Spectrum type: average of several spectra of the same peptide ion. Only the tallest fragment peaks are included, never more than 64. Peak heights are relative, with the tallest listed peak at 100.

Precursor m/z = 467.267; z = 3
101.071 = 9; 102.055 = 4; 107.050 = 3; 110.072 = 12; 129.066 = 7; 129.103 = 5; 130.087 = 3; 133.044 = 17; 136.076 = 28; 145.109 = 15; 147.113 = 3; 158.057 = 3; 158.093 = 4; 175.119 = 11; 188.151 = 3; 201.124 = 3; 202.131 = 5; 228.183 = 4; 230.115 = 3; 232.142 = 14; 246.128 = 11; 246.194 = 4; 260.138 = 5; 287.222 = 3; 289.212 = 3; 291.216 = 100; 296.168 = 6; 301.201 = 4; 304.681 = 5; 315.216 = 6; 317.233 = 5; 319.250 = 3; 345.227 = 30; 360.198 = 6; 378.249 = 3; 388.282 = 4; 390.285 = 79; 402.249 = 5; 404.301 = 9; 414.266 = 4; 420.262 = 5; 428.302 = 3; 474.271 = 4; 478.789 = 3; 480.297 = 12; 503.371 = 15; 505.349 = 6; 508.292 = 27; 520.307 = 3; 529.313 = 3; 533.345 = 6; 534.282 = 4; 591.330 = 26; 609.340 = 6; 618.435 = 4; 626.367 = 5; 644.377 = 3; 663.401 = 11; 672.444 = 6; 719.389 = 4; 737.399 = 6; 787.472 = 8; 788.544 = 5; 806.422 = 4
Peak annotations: 291.216 y1+, 390.285 y2+, 503.371 y3+, 663.401 y4+, 232.142 b1+, 345.227 b2+, 508.292 b3+, 609.340 b4+, 737.399 b5+, 591.330 b4-H2O+, 719.389 b5-H2O+, 317.233 a2+, 480.297 a3+, 230.115 internal-TQ, 101.071 immonium Q, 133.044 immonium C(cam), 136.076 immonium Y, 145.109 cleaved tag
First choice: [iTRAQ4plex]-SIYTQC[Carbamidomethyl]IVK[iTRAQ4plex] (almost certain)
PTMs: an iTRAQ 4-plex tag on the N-terminus, carbamidomethylation on C6 and an iTRAQ 4-plex tag on K9
Theoretical neutral mass: 1398.7785 Da
Intensity explained: 65%
Order not fixed by the main ion series: none

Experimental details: This sample is of Plasmodium falciparum origin. Precursor fragmentation: HCD.